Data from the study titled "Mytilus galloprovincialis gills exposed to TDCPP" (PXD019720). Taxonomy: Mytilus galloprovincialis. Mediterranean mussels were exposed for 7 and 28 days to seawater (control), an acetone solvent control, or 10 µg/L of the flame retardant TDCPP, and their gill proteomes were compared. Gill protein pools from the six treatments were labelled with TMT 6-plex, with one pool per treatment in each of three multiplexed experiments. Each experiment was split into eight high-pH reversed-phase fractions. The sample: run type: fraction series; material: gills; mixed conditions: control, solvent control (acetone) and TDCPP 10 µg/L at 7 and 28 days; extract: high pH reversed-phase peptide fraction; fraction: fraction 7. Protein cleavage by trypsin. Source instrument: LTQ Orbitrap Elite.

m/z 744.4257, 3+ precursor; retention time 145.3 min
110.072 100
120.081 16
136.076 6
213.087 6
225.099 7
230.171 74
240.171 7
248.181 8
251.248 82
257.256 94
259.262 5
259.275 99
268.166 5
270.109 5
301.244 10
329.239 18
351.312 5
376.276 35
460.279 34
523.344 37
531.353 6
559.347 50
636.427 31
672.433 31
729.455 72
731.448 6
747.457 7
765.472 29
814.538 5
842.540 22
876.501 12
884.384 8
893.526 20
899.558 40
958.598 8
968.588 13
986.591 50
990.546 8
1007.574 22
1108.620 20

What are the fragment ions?
110.072 imm H, 120.081 imm F, 225.099 internal SH, 230.171 cleaved tag, 301.244 a(1), 329.239 b(1), 376.276 y(1), 460.279 b(2), 523.344 y(2), 531.353 a(3), 559.347 b(3), 636.427 y(3), 672.433 b(4), 729.455 b(5), 747.457 y(4)-H2O, 765.472 y(4), 814.538 a(6), 842.540 b(6), 876.501 y(5)-NH3, 893.526 y(5), 899.558 b(7), 958.598 a(8), 968.588 b(8)-H2O, 986.591 b(8), 990.546 y(6)-NH3, 1007.574 y(6), 1108.620 y(7)

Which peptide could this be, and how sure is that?
1. (tmt)-VMVIGIGSHTNQELFK(tmt) (prob. 99%)

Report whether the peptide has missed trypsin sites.
Count: 0.